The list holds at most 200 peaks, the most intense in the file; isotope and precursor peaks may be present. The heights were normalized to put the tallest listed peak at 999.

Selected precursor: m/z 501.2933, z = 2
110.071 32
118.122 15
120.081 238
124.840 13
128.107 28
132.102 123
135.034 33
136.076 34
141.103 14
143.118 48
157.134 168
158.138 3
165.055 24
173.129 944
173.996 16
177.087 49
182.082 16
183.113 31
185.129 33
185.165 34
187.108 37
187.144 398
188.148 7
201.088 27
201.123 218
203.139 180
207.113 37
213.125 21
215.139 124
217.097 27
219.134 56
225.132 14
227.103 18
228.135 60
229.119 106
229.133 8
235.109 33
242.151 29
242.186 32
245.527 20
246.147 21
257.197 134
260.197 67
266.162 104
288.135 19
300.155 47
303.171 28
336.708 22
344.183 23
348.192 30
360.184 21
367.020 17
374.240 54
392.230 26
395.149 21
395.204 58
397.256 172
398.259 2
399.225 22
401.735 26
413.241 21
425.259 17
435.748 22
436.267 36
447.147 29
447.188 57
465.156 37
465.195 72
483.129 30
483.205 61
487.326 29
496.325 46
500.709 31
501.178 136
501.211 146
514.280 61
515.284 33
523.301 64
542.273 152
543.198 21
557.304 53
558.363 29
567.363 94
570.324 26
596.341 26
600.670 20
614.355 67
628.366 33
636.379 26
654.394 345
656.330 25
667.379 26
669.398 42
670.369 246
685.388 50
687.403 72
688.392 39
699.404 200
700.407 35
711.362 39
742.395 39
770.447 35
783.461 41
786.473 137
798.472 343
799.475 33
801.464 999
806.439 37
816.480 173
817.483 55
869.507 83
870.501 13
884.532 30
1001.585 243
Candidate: SLFSAVHKI
ID confidence: 99%
Elemental formula: C47H76N12O12; Theoretical neutral mass: 1000.5706 Da; Error: +1.5 ppm; Share of listed intensity explained: 44%; Cleavages seen: 7 of 8; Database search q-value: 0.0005; Protein match: Erlin-2 (ERLIN2, O94905); Taxon: Homo sapiens; Observed mass: 1000.572 Da; Residues the ladder does not order: S1-L2
Peak annotations: 110.071 is imm H, 120.081 is imm F, 132.102 is y1, 173.129 is a2, 183.113 is b2-H2O, 201.123 is b2, 207.113 is int(FS-CO), 217.097 is int(FS-H2O), 235.109 is int(FS), 242.186 is y2-H2O, 260.197 is y2, 266.162 is int(HK), 348.192 is b3, 392.230 is y7-H2O++, 395.204 is int(SAVH), 397.256 is y3, 398.259 is y3 isotope, 435.748 is b8++, 436.267 is int(AVHK), 496.325 is y4, 567.363 is y5, 636.379 is y6-H2O, 654.394 is y6, 742.395 is b7, 801.464 is y7, 1001.585 is p

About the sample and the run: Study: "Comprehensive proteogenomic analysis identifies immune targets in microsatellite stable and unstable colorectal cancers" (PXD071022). The sample derives from Homo sapiens. Recorded for this sample: material: primary tumor tissue (large intestine); clinical group: mucinous adenocarcinoma; extract: HLA class I peptides (W6/32 immunoprecipitation). Digestion enzyme: none used. Data acquired on Orbitrap Ascend.